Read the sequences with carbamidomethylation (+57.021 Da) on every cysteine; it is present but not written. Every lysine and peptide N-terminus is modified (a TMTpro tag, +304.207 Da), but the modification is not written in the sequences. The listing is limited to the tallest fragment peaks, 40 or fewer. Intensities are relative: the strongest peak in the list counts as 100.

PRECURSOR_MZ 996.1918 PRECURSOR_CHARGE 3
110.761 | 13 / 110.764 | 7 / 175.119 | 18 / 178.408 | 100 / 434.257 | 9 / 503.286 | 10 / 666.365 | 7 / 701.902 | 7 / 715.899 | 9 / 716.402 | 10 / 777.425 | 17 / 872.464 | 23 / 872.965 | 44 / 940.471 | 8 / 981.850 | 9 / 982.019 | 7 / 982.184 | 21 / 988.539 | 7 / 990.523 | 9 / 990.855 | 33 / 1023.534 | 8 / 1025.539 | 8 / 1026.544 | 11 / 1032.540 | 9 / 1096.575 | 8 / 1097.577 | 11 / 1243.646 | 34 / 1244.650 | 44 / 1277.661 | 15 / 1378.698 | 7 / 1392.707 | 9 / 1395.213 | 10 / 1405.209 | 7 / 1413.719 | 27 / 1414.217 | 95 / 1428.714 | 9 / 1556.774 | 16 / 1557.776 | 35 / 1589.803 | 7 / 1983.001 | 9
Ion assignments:
| m/z | ion |
|---|---|
| 175.119 | y1 |
| 434.257 | b1 |
| 503.286 | b6^2 |
| 666.365 | b10^2 |
| 715.899 | b11^2 |
| 716.402 | b11^2+i |
| 777.425 | y7 |
| 872.464 | b14^2 |
| 872.965 | b14^2+i |
| 988.539 | b6-17 |
| 990.523 | parent-17^3 |
| 1023.534 | b17-17^2 |
| 1025.539 | y9 |
| 1026.544 | y9+i |
| 1096.575 | y10 |
| 1243.646 | y11 |
| 1244.650 | y11+i |
| 1556.774 | y14 |
Best candidate: ETVSQRPGATVPTDFATFPSSAFLR
ID confidence: 90%
PTMs: only the fixed ones; Error: +0.5 ppm; Cleavages seen: 9 of 24; Source protein: Dynactin subunit 1 (DCTN1, Q14203); Location: 1209-1233; Organism: Homo sapiens; Residues the ladder does not order: T2-R6, P7-T10, P12-D14, T17-F18, P19-L24

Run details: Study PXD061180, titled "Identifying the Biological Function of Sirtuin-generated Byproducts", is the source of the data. Sampled organism(s): Homo sapiens. Sample details: strain: HCT116; material: cell lysate; extract: soluble fraction after 48-58 °C heat gradient; multiplexed treatments: water control, O-acetyl-ADP-ribose, ADP-ribose, nicotinamide, NAD, AMP (1 mM each). The peptides result from digestion with trypsin. These are HCD spectra acquired on Orbitrap Fusion Lumos.